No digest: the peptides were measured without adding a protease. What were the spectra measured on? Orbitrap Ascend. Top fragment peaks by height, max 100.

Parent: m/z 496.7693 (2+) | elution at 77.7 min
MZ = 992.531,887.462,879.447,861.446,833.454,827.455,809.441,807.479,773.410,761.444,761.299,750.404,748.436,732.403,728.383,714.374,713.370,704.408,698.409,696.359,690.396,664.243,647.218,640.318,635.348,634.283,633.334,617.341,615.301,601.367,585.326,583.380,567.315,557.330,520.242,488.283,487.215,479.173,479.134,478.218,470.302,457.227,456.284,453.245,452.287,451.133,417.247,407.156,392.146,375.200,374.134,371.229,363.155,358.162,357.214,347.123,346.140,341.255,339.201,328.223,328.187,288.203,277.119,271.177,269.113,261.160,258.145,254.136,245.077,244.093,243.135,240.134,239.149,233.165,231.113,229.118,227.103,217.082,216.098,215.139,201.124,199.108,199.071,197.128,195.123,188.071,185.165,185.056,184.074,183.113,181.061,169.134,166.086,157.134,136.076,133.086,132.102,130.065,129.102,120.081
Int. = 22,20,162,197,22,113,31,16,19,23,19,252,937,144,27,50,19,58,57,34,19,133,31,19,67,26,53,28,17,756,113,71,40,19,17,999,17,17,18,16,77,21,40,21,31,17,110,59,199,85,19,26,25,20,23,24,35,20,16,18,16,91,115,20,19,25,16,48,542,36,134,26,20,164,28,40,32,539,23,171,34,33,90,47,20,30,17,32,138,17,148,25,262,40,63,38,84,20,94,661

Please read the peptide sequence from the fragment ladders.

At charge 2+, a precursor m/z of 496.7693 gives a neutral mass of 991.524 Da.

y ladder (C-terminus first), start = water + proton (19.018):
y1 166.086: +147.068 = F
y 750.404: +584.318 = unidentified residues
y 879.447: +129.043 = E
From the last y ion to the whole peptide (MH+): 113.08 = L/I

b ladder, read from the N-terminal end, beginning with a proton (1.007):
b2 243.135: +242.128 = possibly E + L/I, or K + N (order not shown)
b3 371.229: +128.094 = K
b4 470.302: +99.073 = V
b5 583.380: +113.078 = L/I
b6 698.409: +115.029 = D
b7 827.455: +129.046 = E
From the end of the b ladder to the whole peptide (MH+, less water): 147.07 = F

Peptide match LEKVLDEF; calc. mass 991.523 Da. These steps cannot tell L from I.

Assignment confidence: 99%
Identified fragments: F immonium 120.081 | y1+ 166.086 | a2+ 215.139 | b2+ 243.135 | y2-H2O+ 277.119 | internal-VLD 328.187 | internal-EKV-H2O 339.201 | internal-KVL 341.255 | internal-EKV 357.214 | internal-LDE 358.162 | b3+ 371.229 | y3-H2O+ 392.146 | b4-H2O+ 452.287 | internal-KVLD 456.284 | internal-VLDE 457.227 | b4+ 470.302 | b5+ 583.380 | b6+ 698.409 | y6+ 750.404 | b7-H2O+ 809.441 | b7+ 827.455 | y7+ 879.447 | prec+ 992.531